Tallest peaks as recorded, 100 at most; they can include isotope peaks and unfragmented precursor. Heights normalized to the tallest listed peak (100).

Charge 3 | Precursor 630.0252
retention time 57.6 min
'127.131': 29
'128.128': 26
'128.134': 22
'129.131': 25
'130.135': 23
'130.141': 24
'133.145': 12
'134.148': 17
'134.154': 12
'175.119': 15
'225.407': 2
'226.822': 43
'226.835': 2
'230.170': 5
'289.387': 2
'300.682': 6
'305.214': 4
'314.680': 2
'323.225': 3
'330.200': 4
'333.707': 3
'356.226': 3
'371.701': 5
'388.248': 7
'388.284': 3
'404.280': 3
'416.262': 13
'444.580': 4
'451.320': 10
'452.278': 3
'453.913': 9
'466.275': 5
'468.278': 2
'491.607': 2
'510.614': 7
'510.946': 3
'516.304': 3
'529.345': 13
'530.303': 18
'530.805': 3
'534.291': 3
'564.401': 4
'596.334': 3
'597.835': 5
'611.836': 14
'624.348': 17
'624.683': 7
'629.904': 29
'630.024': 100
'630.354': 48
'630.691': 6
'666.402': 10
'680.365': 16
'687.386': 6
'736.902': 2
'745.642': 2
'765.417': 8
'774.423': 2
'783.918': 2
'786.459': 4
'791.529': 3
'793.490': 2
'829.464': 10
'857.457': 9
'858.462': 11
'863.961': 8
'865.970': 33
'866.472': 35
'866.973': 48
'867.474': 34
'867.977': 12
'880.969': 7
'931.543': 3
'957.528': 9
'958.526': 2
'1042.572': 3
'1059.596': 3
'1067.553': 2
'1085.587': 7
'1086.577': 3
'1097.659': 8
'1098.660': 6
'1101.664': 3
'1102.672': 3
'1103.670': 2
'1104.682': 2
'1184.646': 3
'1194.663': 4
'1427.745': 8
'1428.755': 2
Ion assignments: 175.12 -> y1 +R | 416.26 -> y4 +GAL | 529.35 -> y5 +I | 666.40 -> y6 +H | 333.71 -> y6^2+ | 829.46 -> y7 +Y | 957.53 -> y8 +Q | 1085.59 -> y9 +Q | 1184.65 -> y10 +V | 1427.75 -> y12 +GW | 931.54 -> b5 | 466.28 -> b5^2+ | 1059.60 -> b6 +Q | 530.30 -> b6^2+ | 611.84 -> b7^2+ +Y | 680.37 -> b8^2+ +H | 736.90 -> b9^2+ +I | 765.42 -> b10^2+ +G | 687.39 -> b3-NH3 | 786.46 -> b4-NH3 | 1042.57 -> b6-NH3 | 624.35 -> precursor-NH3^3+ | 630.02 -> precursor^3+ | 305.21 -> intact tag | 127.13 -> reporter ion | 128.13 -> reporter ion | 128.13 -> reporter ion | 129.13 -> reporter ion | 130.14 -> reporter ion | 130.14 -> reporter ion | 133.15 -> reporter ion | 134.15 -> reporter ion | 134.15 -> reporter ion | 530.81 -> b6^2+ iso1 | 624.68 -> precursor-NH3^3+ iso1 | 630.35 -> precursor^3+ iso1 | 630.69 -> precursor^3+ iso2 | 958.53 -> y8 iso1 | 1428.76 -> y12 iso1
Peptide: [TMTpro]-RGWVQQYHIGALR
Confidence: 0.99
PTMs: a TMTpro tag on the N-terminus
Molecular formula: C80[13C]7H135N25[15N]2O20
Calculated mass: 1887.0552 Da
Explained intensity: 57%
Bond coverage: 10 of 12
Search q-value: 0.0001
Measured neutral mass: 1887.054 Da
Residues whose order the peaks leave open: G2-W3, A11-L12

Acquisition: Enzyme: trypsin. Tandem mass spectra were obtained on Orbitrap Fusion Lumos.